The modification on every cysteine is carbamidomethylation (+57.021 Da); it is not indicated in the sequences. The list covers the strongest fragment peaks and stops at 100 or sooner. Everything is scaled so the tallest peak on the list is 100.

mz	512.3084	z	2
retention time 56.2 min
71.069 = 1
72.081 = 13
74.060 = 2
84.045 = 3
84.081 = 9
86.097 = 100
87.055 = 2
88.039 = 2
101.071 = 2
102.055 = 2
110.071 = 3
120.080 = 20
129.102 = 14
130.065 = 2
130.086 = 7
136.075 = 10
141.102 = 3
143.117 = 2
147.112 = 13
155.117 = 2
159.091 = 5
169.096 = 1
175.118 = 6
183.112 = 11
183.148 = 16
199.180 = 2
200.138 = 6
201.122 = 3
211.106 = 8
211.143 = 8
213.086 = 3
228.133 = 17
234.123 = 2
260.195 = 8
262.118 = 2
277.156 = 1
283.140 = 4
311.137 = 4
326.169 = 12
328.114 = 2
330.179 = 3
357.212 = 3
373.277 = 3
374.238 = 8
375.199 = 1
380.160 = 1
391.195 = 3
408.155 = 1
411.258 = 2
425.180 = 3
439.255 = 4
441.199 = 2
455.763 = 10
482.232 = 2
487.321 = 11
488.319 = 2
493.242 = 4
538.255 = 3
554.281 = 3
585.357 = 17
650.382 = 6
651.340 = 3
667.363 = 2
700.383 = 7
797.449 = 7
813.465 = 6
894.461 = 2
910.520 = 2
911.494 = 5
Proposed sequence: LPLDPDLLK
Probability correct: 99%
Modified residues: none
Chemical formula: C48H82N10O14
Mass error: +1.0 ppm
Explained intensity: 54%
Backbone bonds with an ion: 7 of 8
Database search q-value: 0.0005
Source protein: Cytosolic Fe-S cluster assembly factor NUBP1 homolog (PTTT1_LOCUS53760, A0A8J9X8T3)
Observed mass: 1022.602 Da
Order taken from the database: P5-D6
Labelled peaks:
m/z 84.081: imm(K-NH3)
m/z 86.097: imm(L/I)
m/z 88.039: imm(D)
m/z 129.102: y1-H2O
m/z 130.086: y1-NH3
m/z 147.112: y1
m/z 183.148: a2
m/z 211.143: b2
m/z 213.086: internal DP
m/z 260.195: y2
m/z 326.169: internal PLD
m/z 328.114: internal DPD
m/z 373.277: y3
m/z 411.258: a4
m/z 439.255: b4
m/z 455.763: y8++
m/z 585.357: y5
m/z 700.383: y6
m/z 813.465: y7
m/z 910.520: y8
Likely also present: LNFYLNLK, 2+, precursor 512.80. Ions: b2 228.133, y3 374.238, b3 375.199, y4 487.321, y5 650.382, y6 797.449, y7 911.494

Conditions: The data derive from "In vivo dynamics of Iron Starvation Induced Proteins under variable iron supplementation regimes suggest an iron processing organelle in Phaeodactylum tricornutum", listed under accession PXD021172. Sample source (organism): Phaeodactylum tricornutum. The sample: material: cells. Protease for the digest: trypsin. Analysis was carried out on Q Exactive Plus.